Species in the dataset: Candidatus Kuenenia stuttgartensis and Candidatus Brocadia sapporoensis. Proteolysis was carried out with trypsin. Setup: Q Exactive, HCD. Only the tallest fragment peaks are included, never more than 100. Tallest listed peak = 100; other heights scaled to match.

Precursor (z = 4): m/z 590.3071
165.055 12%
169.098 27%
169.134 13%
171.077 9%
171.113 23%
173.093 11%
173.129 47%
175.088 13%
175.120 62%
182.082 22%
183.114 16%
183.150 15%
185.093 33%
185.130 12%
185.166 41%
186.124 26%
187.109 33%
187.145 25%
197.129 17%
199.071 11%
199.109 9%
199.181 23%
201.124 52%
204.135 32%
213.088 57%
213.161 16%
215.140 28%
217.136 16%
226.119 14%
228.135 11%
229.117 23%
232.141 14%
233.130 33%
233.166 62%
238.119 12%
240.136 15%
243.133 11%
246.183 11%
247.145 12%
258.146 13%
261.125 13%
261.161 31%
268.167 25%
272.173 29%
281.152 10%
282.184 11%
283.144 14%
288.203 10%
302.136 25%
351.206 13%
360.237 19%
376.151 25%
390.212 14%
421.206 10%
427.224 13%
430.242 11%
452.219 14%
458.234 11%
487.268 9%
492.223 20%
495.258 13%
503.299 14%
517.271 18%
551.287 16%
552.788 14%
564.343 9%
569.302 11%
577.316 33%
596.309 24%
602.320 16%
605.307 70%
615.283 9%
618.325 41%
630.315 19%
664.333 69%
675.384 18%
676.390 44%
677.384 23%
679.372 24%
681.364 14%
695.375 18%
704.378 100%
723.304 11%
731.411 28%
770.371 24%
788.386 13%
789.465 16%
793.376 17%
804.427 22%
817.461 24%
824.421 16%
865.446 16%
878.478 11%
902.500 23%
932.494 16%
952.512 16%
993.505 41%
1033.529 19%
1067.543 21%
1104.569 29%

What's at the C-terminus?
R, that is, arginine.

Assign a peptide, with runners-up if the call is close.
1. ETAPAVLSVESAVATQESIDKGR | 90%

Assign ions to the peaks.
{"175.120": "y1", "213.088": "b2-H2O", "232.141": "y2", "302.136": "b3", "360.237": "y3", "452.219": "b5-H2O", "458.234": "y4-NH3", "517.271": "y9²⁺", "551.287": "b6-H2O", "552.788": "y10²⁺", "569.302": "b6", "602.320": "y11²⁺", "675.384": "y6", "681.364": "y13²⁺", "804.427": "y7", "932.494": "y8", "1033.529": "y9", "1104.569": "y10"}